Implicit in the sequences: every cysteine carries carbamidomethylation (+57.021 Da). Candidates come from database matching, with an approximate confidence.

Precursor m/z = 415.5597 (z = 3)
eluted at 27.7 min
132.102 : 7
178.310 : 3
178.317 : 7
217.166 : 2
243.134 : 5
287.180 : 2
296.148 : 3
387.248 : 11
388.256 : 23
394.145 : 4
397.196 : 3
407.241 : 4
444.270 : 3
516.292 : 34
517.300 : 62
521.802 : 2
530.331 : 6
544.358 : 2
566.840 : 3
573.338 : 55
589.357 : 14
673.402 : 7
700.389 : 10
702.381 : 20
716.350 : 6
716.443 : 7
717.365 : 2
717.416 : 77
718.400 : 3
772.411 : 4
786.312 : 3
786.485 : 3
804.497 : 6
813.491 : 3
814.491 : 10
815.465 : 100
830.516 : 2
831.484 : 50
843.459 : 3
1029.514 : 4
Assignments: c2 = 217.17, c5 = 530.33, z6 = 716.35, c8 = 843.46, z9 = 1029.51
Sequence: AKALESPERPF
P(correct): 75%
Alternatives: AKALESEPRPF [5%]
Two adjacent residues could be the other way round.
Precursor neutral mass: 1243.657 Da

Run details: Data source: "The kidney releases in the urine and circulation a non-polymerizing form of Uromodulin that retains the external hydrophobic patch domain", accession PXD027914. Taxon: Homo sapiens. Recorded for this sample: method: Orbitrap Fusion Lumos, chymotrypsin digest, EThcD. Proteolytic enzyme: chymotrypsin. Acquired with EThcD fragmentation.